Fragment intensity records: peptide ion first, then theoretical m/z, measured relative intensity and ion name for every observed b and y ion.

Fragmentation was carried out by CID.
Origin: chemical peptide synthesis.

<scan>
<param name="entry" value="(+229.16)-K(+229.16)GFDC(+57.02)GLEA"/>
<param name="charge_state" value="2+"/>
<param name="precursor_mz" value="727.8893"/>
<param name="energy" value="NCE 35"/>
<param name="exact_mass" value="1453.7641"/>
<mz_array>453.776 533.791 549.234 562.302 587.428 618.844 644.450 664.261 683.365 791.518 906.545 1236.681</mz_array>
<intensity_array>88.0 8.0 4.0 24.0 6.0 46.0 2.0 1.0 100.0 3.0 16.0 2.0</intensity_array>
<annotation>"b4²⁺" "b5²⁺" "y5" "b6²⁺" "b1" "b7²⁺" "b2" "y6" "b8²⁺" "b3" "b4" "b7"</annotation>
</scan>

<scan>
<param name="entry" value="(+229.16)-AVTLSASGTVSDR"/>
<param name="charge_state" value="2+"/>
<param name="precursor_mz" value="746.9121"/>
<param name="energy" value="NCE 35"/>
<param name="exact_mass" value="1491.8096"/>
<mz_array>301.207 400.276 476.246 501.323 547.278 577.294 614.407 634.315 701.440 721.348 772.477 792.385 859.509 879.417 916.530 992.501 1017.578 1093.548 1192.617 1203.678 1318.705</mz_array>
<intensity_array>46.9 43.8 9.4 62.5 18.8 6.2 43.8 46.9 100.0 53.1 37.5 15.6 18.8 78.1 18.8 56.2 28.1 87.5 71.9 6.2 96.9</intensity_array>
<annotation>"b1" "b2" "y4" "b3" "y11²⁺" "y5" "b4" "y6" "b5" "y7" "b6" "y8" "b7" "y9" "b8" "y10" "b9" "y11" "y12" "b11" "b12"</annotation>
</scan>

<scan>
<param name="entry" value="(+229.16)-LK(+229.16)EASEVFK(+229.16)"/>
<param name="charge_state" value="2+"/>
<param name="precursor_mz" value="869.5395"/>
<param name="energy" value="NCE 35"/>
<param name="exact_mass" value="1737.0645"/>
<mz_array>343.254 376.276 450.800 494.316 523.344 558.837 608.371 622.413 681.905 698.416 700.512 751.455 829.555 838.487 900.592 909.524 987.624 1038.567 1116.667 1215.735 1362.803 1395.825</mz_array>
<intensity_array>11.0 56.0 1.0 3.0 73.0 22.0 13.0 62.0 16.0 54.0 38.0 15.0 66.0 100.0 22.0 62.0 19.0 32.0 76.0 50.0 35.0 22.0</intensity_array>
<annotation>"b1" "y1" "b4²⁺" "b5²⁺" "y2" "b6²⁺" "b7²⁺" "y3" "b8²⁺" "y8²⁺" "b2" "y4" "b3" "y5" "b4" "y6" "b5" "y7" "b6" "b7" "b8" "y8"</annotation>
</scan>

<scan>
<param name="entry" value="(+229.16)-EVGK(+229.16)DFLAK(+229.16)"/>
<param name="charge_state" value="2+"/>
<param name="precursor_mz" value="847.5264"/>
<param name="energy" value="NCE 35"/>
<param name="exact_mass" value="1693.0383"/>
<mz_array>359.213 376.276 447.313 458.281 494.297 515.303 560.397 567.832 590.379 618.889 624.374 659.892 668.424 707.465 822.492 872.561 987.588 1134.656 1179.750 1236.772 1247.740 1318.777 1335.840</mz_array>
<intensity_array>12.0 31.0 15.0 8.0 19.0 3.0 8.0 5.0 4.0 12.0 9.0 9.0 61.0 100.0 15.0 10.0 96.0 11.0 5.0 18.0 21.0 19.0 15.0</intensity_array>
<annotation>"b1" "y1" "y2" "b2" "b5²⁺" "b3" "y3" "b6²⁺" "y6²⁺" "y7²⁺" "b7²⁺" "b8²⁺" "y8²⁺" "y4" "y5" "b4" "b5" "b6" "y6" "y7" "b7" "b8" "y8"</annotation>
</scan>

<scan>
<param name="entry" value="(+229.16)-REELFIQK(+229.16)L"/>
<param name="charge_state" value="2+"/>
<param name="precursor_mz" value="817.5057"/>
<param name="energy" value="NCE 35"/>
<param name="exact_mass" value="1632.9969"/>
<mz_array>386.271 489.360 515.314 573.329 617.418 644.357 730.502 751.958 757.441 877.571 904.509 990.655 1017.593 1119.698 1145.652 1248.740</mz_array>
<intensity_array>18.0 22.0 15.0 9.0 26.0 37.0 47.0 100.0 10.0 19.0 17.0 51.0 20.0 18.0 20.0 28.0</intensity_array>
<annotation>"b1" "y2" "b2" "b7²⁺" "y3" "b3" "y4" "b8²⁺" "b4" "y5" "b5" "y6" "b6" "y7" "b7" "y8"</annotation>
</scan>

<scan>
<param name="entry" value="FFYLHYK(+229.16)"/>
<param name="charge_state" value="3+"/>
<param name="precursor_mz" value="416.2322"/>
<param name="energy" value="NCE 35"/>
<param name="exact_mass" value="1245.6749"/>
<mz_array>295.144 338.703 354.679 376.276 395.245 458.207 476.776 539.339 550.311</mz_array>
<intensity_array>15.0 14.0 2.0 7.0 10.0 1.0 100.0 5.0 48.0</intensity_array>
<annotation>"b2" "y3²⁺" "b5²⁺" "y1" "y4²⁺" "b3" "y5²⁺" "y2" "y6²⁺"</annotation>
</scan>

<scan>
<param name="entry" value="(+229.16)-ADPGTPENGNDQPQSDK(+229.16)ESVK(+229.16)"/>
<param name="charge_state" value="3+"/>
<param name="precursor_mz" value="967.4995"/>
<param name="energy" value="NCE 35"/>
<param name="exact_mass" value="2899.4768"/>
<mz_array>301.207 376.276 416.234 475.344 524.842 562.376 570.308 582.355 625.871 671.356 689.901 691.419 738.427 802.456 859.970 897.452 916.991 945.502 1002.524 1011.494 1048.677 1067.045 1068.516 1115.571 1163.704 1166.095 1170.061 1182.559 1194.606 1243.132 1250.736 1263.111 1297.586 1300.646 1378.794 1425.644 1475.847 1603.906 1852.815</mz_array>
<intensity_array>3.4 9.2 73.6 2.3 39.1 11.5 2.3 2.3 5.7 12.6 3.4 4.6 42.5 48.3 4.6 8.0 2.3 6.9 10.3 3.4 12.6 1.1 1.1 40.2 3.4 6.9 4.6 4.6 3.4 100.0 5.7 9.2 39.1 4.6 1.1 10.3 12.6 6.9 9.2</intensity_array>
<annotation>"b1" "y1" "b2" "y2" "y5²⁺" "y3" "b4" "y6²⁺" "y7²⁺" "b5" "y8²⁺" "y4" "y9²⁺" "y10²⁺" "y11²⁺" "b7" "y12²⁺" "y13²⁺" "y14²⁺" "b8" "y5" "y15²⁺" "b9" "y16²⁺" "y6" "y17²⁺" "b18²⁺" "b10" "y18²⁺" "y19²⁺" "y7" "b20²⁺" "b11" "y20²⁺" "y8" "b12" "y9" "y10" "b16"</annotation>
</scan>

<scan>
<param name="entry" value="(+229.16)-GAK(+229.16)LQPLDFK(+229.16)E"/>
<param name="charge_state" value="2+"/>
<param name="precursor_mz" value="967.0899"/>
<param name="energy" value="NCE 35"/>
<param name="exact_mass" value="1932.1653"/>
<mz_array>358.229 478.818 505.318 583.887 641.400 652.387 714.934 715.487 767.414 788.479 823.998 828.571 880.498 893.563 956.629 977.551 1053.682 1105.609 1166.766 1218.693 1281.793 1428.861 1575.951 1646.988</mz_array>
<intensity_array>3.0 3.0 17.0 1.0 18.0 97.0 4.0 30.0 13.0 6.0 8.0 25.0 13.0 50.0 28.0 37.0 2.0 5.0 10.0 11.0 100.0 6.0 2.0 2.0</intensity_array>
<annotation>"b2" "b5²⁺" "y2" "b7²⁺" "b8²⁺" "y3" "b9²⁺" "b3" "y4" "y9²⁺" "y10²⁺" "b4" "y5" "b10²⁺" "b5" "y6" "b6" "y7" "b7" "y8" "b8" "b9" "y9" "y10"</annotation>
</scan>

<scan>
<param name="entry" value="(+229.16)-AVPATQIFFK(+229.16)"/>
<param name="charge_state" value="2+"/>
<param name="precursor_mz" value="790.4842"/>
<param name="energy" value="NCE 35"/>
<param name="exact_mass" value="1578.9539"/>
<mz_array>301.207 376.276 400.276 497.328 523.344 568.366 590.850 640.384 669.413 670.413 783.497 797.472 910.556 911.555 1012.603 1057.624 1083.640 1180.693 1204.693 1279.761</mz_array>
<intensity_array>31.0 9.0 47.0 1.0 14.0 5.0 3.0 3.0 5.0 25.0 6.0 6.0 10.0 9.0 8.0 7.0 3.0 100.0 5.0 9.0</intensity_array>
<annotation>"b1" "y1" "b2" "b3" "y2" "b4" "y8²⁺" "y9²⁺" "b5" "y3" "y4" "b6" "b7" "y5" "y6" "b8" "y7" "y8" "b9" "y9"</annotation>
</scan>

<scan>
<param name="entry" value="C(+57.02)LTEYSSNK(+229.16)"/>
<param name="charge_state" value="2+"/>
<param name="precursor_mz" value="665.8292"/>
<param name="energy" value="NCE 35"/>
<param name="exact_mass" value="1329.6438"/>
<mz_array>274.122 332.695 375.170 376.276 414.227 478.748 490.319 504.212 529.272 577.351 585.814 754.308 827.446 841.340 955.383 956.489 1057.536</mz_array>
<intensity_array>24.0 3.0 30.0 92.0 5.0 4.0 58.0 35.0 23.0 87.0 11.0 23.0 100.0 10.0 10.0 71.0 58.0</intensity_array>
<annotation>"b2" "y4²⁺" "b3" "y1" "y5²⁺" "y6²⁺" "y2" "b4" "y7²⁺" "y3" "y8²⁺" "b6" "y5" "b7" "b8" "y6" "y7"</annotation>
</scan>

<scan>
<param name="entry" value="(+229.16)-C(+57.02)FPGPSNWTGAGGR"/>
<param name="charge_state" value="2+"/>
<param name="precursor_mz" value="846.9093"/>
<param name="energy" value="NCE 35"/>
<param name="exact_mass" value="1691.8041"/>
<mz_array>360.199 390.201 417.220 501.741 518.268 530.252 537.269 578.778 634.322 652.313 691.344 704.347 788.396 818.390 875.428 905.422 989.471 1002.475 1059.497 1156.549 1175.551 1276.598 1303.618 1333.620 1404.657 1461.678 1518.700</mz_array>
<intensity_array>1.0 37.0 29.0 2.0 6.0 2.0 33.0 3.0 3.0 6.0 10.0 10.0 4.0 41.0 3.0 2.0 10.0 9.0 15.0 100.0 6.0 5.0 23.0 4.0 4.0 2.0 7.0</intensity_array>
<annotation>"y4" "b1" "y5" "y10²⁺" "y6" "y11²⁺" "b2" "y12²⁺" "b3" "y13²⁺" "b4" "y7" "b5" "y8" "b6" "y9" "b7" "y10" "y11" "y12" "b8" "b9" "y13" "b10" "b11" "b12" "b13"</annotation>
</scan>

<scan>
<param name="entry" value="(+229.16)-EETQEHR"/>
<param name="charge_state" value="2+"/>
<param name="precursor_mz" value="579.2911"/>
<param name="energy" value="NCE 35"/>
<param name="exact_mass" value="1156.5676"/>
<mz_array>175.119 312.178 359.213 441.220 488.255 492.235 569.279 589.303 670.327 717.362 799.369 846.404 983.463</mz_array>
<intensity_array>8.0 61.0 8.0 2.0 15.0 17.0 9.0 4.0 13.0 10.0 7.0 100.0 31.0</intensity_array>
<annotation>"y1" "y2" "b1" "y3" "b2" "b6²⁺" "y4" "b3" "y5" "b4" "y6" "b5" "b6"</annotation>
</scan>

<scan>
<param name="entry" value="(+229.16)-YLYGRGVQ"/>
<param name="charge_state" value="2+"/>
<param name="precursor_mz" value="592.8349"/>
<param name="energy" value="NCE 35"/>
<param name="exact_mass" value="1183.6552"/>
<mz_array>230.137 246.145 393.234 441.755 459.267 470.266 506.318 516.289 519.800 669.381 679.352 726.402 792.436 882.503 939.525 1038.593</mz_array>
<intensity_array>25.0 2.0 31.0 53.0 2.0 21.0 100.0 12.0 39.0 20.0 28.0 10.0 44.0 3.0 4.0 6.0</intensity_array>
<annotation>"y4²⁺" "y2" "b1" "b5²⁺" "y4" "b6²⁺" "b2" "y5" "b7²⁺" "b3" "y6" "b4" "y7" "b5" "b6" "b7"</annotation>
</scan>